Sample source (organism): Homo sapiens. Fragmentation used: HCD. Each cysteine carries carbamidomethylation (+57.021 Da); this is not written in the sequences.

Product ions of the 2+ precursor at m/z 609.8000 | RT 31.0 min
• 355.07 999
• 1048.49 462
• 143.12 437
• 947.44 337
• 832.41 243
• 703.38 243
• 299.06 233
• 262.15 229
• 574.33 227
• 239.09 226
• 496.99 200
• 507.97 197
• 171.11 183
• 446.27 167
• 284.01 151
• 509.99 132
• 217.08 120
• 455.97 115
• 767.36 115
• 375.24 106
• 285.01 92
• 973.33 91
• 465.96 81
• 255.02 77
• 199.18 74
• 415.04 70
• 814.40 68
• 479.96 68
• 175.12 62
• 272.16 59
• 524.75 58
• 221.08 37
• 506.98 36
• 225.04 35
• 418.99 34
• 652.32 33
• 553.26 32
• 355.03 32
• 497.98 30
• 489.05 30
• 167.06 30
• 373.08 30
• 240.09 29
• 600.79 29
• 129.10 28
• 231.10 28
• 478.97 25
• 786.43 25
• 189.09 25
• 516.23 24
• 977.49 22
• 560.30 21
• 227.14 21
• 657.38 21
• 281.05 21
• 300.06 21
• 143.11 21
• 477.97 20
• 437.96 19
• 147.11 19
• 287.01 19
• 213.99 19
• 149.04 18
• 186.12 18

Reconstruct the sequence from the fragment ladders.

The precursor is at m/z 609.8000, its charge is 2+, and its neutral mass is 1217.585 Da.

y ladder from the C-terminus, baseline water + proton = 19.018:
y1 175.12: +156.10 = R
y2 262.15: +87.03 = S
y3 375.24: +113.09 = L/I
y4 446.27: +71.03 = A
y5 574.33: +128.06 = Q
y6 703.38: +129.05 = E
y7 832.41: +129.03 = E
y8 947.44: +115.03 = D
y9 1048.49: +101.05 = T
Beyond the last y ion, up to the whole peptide (MH+): 170.10 = perhaps A + V, or G + L/I (order unknown)

b series | from N-terminus | start H+ (1.007):
b2 171.11: +170.10 = perhaps A + V, or G + L/I (order unknown)
b3 272.16: +101.05 = T
b5 516.23: +244.07 = perhaps D + E, or M(+15.99) + P (order unknown)

Reading, N- to C-terminus: [170.10]TDEEQALSR (unresolved stretches are given as masses). Any L could be I.

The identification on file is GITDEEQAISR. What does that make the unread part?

170.10 Da is GI, whose residues add up to 170.106.
The peptide's calculated mass is 1217.589 Da.

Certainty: confident
Fragment ions: 143.12 = a2 | 171.11 = b2 | 175.12 = y1 | 189.09 = TD-CO internal | 217.08 = TD internal | 262.15 = y2 | 272.16 = b3 | 375.24 = y3 | 446.27 = y4 | 516.23 = b5 | 524.75 = y9²⁺ | 574.33 = y5 | 600.79 = parent-H2O²⁺ | 703.38 = y6 | 814.40 = y7-H2O | 832.41 = y7 | 947.44 = y8 | 1048.49 = y9